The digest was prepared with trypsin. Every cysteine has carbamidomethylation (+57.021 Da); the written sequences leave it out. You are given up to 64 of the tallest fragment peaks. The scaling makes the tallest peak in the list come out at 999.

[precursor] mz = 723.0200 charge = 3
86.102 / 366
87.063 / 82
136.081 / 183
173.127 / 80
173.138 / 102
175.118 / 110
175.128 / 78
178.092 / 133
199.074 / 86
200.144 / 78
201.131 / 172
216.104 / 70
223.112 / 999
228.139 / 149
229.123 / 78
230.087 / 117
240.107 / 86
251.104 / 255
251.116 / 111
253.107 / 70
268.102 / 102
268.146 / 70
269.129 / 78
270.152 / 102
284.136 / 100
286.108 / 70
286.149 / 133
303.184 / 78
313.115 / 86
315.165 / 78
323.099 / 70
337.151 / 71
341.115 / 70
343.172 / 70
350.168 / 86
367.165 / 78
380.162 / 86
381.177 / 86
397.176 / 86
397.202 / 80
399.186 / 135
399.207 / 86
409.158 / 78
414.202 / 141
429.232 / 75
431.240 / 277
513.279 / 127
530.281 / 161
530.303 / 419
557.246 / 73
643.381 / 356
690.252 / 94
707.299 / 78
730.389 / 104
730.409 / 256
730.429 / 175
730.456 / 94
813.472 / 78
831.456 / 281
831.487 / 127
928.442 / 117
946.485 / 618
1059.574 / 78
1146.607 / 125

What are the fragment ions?
175.118 [y1 +R]; 303.184 [y2 +Q]; 431.240 [y3 +Q]; 530.303 [y4 +V]; 643.381 [y5 +I]; 730.429 [y6 +S]; 831.456 [y7 +T]; 946.485 [y8 +D]; 1059.574 [y9 +I]; 1146.607 [y10 +S]; 251.104 [b2 +SY]; 350.168 [b3 +V]; 707.299 [b6 +DNQ]; 286.149 [y2-NH3]; 414.202 [y3-NH3]; 513.279 [y4-NH3]; 813.472 [y7-H2O]; 690.252 [b6-NH3]; 223.112 [a2]; 315.165 [int SNL]; 429.232 [int LSID]

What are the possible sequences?
SYVDNQSNLSIDTSIVQQR [confident, 99%]

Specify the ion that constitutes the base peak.
For m/z 223.112, the assignment is a2: the first 2 residues (SY), charge 1+, minus CO.

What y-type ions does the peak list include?
y1, y2, y3, y4, y5, y6, y7, y8, y9 and y10.

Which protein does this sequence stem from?
Ribonuclease J (rnj, P56185, Helicobacter pylori), residues 574 to 592.

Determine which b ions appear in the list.
b2, b3 and b6.